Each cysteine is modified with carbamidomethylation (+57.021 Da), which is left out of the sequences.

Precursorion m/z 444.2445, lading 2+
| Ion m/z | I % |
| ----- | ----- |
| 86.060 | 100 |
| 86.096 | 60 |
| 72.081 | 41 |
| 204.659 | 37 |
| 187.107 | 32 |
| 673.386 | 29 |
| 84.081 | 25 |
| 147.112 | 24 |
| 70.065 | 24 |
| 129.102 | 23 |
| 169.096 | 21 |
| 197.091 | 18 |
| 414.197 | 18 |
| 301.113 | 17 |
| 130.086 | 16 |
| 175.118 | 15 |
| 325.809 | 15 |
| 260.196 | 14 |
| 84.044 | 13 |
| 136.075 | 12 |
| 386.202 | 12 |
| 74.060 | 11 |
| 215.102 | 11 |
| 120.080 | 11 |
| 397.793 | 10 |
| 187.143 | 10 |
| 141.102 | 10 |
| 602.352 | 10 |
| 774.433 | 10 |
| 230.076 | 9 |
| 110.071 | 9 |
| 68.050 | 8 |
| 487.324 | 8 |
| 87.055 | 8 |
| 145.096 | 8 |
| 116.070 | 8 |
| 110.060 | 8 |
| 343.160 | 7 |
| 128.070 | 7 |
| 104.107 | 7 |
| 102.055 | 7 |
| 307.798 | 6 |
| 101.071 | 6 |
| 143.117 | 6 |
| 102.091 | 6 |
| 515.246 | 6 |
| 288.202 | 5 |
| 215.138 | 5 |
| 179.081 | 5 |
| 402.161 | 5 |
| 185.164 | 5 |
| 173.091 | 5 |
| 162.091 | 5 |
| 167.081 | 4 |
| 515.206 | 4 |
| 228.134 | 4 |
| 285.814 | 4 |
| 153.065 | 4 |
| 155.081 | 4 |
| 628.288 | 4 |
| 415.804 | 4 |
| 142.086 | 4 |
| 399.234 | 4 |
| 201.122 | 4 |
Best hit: (ac)-ATADNLIK, probability 90%
Modified residues: acetylation on the N-terminus
Theoretical neutral mass: 886.4760 Da
Source protein: Enoyl-CoA delta isomerase 1, mitochondrial (Eci1, P42125)
Position in protein: 248-255
Protein's organism: Mus musculus
Neutral mass: 886.474 Da
Annotated peaks: 74.060 imm(T), 84.081 imm(K-NH3), 86.060 a1, 86.096 imm(L/I), 87.055 imm(N), 129.102 y1-H2O, 130.086 y1-NH3, 145.096 int TA-CO, 147.112 y1, 155.081 int TA-H2O, 173.091 int TA, 187.107 a2, 197.091 b2-H2O, 215.102 b2, 228.134 int NL, 230.076 int DN, 260.196 y2, 301.113 int ADN, 343.160 int DNL, 402.161 int TADN, 414.197 int ADNL, 487.324 y4, 515.206 b5, 602.352 y5, 628.288 b6, 673.386 y6, 774.433 y7

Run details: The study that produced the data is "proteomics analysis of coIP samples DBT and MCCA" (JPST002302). Organism(s): Mus musculus. Sample conditions: genotype: wild type; treatment: anti-DBT antibody pull-down. Enzyme: trypsin. Spectra from Q Exactive, fragmentation method HCD.